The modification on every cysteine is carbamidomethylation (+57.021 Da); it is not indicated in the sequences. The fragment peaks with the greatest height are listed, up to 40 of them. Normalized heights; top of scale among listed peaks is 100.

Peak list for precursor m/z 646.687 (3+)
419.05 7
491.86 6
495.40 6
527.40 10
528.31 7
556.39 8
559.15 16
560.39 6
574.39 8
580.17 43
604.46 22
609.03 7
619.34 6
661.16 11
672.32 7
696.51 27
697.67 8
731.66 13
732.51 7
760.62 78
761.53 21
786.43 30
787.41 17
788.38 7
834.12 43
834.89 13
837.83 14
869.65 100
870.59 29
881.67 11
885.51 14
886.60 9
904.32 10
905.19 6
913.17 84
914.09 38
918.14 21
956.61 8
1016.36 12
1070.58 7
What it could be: {"ISAM[+15.9949]GAAIHNAVNIAEIVK": "very strong, 99%"}
Modified residues: oxidation on M4; Formula: C84H144N24O26S; Calculated mass: 1937.0404 Da; Matched intensity: 71%; Backbone bonds with an ion: 13 of 18; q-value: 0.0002; Measured neutral mass: 1937.039 Da; Stretches of unproven order: G5-A6, A15-K19
Annotated peaks:
y5 559.15
y6 +I 672.32
y7 +N 786.43
y8 +V 885.51
y9 +A 956.61
y10 +N 1070.58
y11++ +H 604.46
y12++ +I 661.16
y13++ +A 696.51
y15++ +GA 760.62
y16++ +M[+15.9949] 834.12
y16+++ 556.39
y17++ +A 869.65
y17+++ 580.17
y18++ +S 913.17
y18+++ 609.03
b4 419.05
b10++ 491.86
b11++ +A 527.40
b17-H2O++ 837.83
y7 isotope 787.41
y8 isotope 886.60

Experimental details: Sample from Trypanosoma cruzi Dm28c. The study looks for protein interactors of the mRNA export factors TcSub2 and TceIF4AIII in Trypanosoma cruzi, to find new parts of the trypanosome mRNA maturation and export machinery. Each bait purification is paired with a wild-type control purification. Conditions of this sample: strain: Dm28c; genotype: wild type. The peptides result from digestion with trypsin. Measurements were performed with LTQ Orbitrap XL ETD as the instrument. Expect fragment mass errors of up to 0.5 m/z.